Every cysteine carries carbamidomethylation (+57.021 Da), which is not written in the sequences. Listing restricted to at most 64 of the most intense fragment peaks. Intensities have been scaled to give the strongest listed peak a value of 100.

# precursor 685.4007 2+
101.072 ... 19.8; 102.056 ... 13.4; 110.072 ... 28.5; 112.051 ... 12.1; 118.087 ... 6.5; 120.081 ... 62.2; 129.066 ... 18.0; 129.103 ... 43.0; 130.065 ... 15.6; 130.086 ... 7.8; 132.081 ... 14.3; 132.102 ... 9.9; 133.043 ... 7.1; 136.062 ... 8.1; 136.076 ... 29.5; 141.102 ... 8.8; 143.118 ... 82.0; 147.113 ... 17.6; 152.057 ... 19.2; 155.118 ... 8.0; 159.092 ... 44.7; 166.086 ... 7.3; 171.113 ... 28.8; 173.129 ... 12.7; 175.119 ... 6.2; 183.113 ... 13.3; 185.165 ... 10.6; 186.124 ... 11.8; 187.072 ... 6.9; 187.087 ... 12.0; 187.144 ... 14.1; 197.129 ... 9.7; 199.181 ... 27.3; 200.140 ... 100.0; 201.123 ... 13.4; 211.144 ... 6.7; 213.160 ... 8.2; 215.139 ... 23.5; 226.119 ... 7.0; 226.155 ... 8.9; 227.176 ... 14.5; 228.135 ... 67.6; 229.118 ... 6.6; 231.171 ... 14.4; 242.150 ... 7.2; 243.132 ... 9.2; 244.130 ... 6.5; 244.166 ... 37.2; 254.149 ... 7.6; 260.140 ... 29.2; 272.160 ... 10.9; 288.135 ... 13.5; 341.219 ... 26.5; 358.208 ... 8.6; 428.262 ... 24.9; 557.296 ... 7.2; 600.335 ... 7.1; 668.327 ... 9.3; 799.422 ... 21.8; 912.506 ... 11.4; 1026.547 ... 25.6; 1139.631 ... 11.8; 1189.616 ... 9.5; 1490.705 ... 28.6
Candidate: NIILEEGKEILV
Reliability: 0.65
Not ruled out: something unlisted - 0.35
Matched peaks:
200.140  a2
228.135  b2
341.219  b3
1026.547  b9
231.171  y2
102.056  E immonium
1139.631  b10
213.160  y2-18
118.087  y1

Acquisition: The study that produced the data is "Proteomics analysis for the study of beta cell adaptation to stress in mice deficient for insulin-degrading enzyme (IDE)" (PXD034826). Sampled organism(s): Mus musculus. The sample: strain: NOD; material: pancreatic islets. Proteolysis was carried out with trypsin. Mass spectrometer used: timsTOF. Peaks come from MaxQuant's processed lists, in which most multiply charged fragments are given as 1+.